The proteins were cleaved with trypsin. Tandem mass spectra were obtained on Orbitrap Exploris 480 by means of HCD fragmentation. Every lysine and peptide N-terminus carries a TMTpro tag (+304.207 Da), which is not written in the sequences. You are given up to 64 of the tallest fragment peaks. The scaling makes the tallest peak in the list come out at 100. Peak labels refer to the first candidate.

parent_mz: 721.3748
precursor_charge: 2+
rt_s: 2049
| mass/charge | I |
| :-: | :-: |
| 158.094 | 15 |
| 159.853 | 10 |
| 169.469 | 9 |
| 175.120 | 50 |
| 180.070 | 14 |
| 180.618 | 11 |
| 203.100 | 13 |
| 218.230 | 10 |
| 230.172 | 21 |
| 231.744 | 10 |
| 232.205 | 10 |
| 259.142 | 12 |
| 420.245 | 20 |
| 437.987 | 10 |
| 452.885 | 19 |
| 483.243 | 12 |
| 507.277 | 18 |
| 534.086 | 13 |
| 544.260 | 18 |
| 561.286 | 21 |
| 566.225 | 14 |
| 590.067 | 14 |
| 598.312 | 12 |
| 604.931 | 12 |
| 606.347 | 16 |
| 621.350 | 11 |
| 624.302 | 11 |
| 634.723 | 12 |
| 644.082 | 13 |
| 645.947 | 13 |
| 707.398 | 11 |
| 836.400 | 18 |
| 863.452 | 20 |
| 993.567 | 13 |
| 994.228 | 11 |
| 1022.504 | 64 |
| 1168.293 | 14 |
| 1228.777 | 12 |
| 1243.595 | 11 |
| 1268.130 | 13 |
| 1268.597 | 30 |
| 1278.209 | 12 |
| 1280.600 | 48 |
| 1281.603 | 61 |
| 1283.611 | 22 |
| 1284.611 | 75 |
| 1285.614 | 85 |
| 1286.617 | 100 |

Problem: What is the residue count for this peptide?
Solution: Its length is 11 residues.

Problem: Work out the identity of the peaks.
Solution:
y1-NH3+ 158.094
y1+ 175.120
y2-NH3+ 259.142
b1+ 420.245
b2+ 507.277
y5-NH3+ 544.260
y5+ 561.286
b3+ 606.347
b4+ 707.398
y8+ 836.400
b6-H2O+ 863.452
y10+ 1022.504

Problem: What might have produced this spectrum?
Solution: DSVTSSPGMTR (secure, 99%)

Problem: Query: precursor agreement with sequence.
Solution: With a calculated m/z of 721.3674, the error comes to +10.2 ppm.

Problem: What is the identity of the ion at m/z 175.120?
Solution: At m/z 175.120 the ion is y1+, which denotes the last residue (R), charge 1+.